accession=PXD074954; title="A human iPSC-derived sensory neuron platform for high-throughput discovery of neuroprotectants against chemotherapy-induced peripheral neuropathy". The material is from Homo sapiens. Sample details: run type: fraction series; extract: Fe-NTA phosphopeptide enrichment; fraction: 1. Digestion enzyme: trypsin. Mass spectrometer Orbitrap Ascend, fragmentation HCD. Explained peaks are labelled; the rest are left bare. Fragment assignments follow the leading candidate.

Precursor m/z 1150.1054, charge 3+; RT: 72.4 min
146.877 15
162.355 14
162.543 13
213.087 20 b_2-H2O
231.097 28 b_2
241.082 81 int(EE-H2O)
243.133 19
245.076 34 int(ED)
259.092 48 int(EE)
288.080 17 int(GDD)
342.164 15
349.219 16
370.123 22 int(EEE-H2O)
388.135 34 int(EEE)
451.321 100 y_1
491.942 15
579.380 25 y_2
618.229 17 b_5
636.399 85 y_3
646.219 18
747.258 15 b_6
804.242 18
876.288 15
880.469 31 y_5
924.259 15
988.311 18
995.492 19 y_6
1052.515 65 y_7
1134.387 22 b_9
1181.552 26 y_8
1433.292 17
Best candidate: TEEEEEEEEEEEEDDEEEEGDDEGQK[TMTpro]
Reliability: very likely, 90%
Monoisotopic mass: 3447.2937 Da | Mass error: +0.2 ppm | Bonds covered: 11 of 25 | From protein: Apoptotic chromatin condensation inducer in the nucleus (ACIN1, Q9UKV3) | Organism: Homo sapiens